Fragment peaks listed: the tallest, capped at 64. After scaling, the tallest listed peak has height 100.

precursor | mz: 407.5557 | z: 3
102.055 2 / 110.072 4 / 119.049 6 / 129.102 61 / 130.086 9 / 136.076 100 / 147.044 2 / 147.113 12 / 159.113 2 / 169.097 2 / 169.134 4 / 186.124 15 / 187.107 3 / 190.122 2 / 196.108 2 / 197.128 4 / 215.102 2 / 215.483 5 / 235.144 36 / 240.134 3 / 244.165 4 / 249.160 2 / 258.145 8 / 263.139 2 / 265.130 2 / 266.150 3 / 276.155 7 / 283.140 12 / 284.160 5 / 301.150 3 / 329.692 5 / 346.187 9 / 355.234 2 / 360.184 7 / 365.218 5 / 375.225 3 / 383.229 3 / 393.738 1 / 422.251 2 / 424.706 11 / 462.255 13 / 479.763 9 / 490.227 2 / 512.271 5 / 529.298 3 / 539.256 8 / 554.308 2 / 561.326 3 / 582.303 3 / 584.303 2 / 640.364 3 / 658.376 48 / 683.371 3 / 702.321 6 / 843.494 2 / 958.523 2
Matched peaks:
147.113	y1 +K
276.155	y2 +E
375.225	y3 +V
462.255	y4 +S
561.326	y5 +V
658.376	y6 +P
329.692	y6^2
393.738	y7^2 +K
843.494	y8 +G
422.251	y8^2
958.523	y9 +D
479.763	y9^2
529.298	y10^2 +V
263.139	b2 +YV
129.102	y1-H2O
130.086	y1-NH3
258.145	y2-H2O
640.364	y6-H2O
235.144	a2
159.113	int. VS-CO
169.097	int. VS-H2O
169.134	int. PV-CO
186.124	int. GK
187.107	int. VS
197.128	int. PV
215.102	int. VD
266.150	int. PVS-H2O
284.160	int. PVS
301.150	int. DGK
383.229	int. PVSV
512.271	int. PVSVE
102.055	immonium E
136.076	immonium Y
Proposed peptide: YVDGKPVSVEK
Reliability: 0.99
Chemical formula: C55H89N13O18; Calculated mass: 1219.6449 Da; Mass error: +0.3 ppm; Bonds covered: 10 of 10; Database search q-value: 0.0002; Protein match: S-adenosylmethionine synthase (metK, B9L8D3); Residues: 171-181; Measured neutral mass: 1219.645 Da

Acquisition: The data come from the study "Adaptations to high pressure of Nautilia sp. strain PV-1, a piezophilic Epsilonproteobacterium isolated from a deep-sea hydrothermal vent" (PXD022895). This one is from Nautilia sp. PV-1. The study examines how hydrostatic pressure affects protein expression in a piezophilic, thermophilic, chemolithoautotrophic deep-sea vent bacterium. Cells were grown in a high-pressure continuous culture at high pressure (20 MPa) and low pressure, and in low-pressure batch culture, and compared by label-free spectral-counting proteomics with two biological and two technical replicates. Experimental condition: strain: PV-1; material: cells; genome: NZ_CP026530. The enzyme used for digestion was trypsin. Run on Q Exactive HF.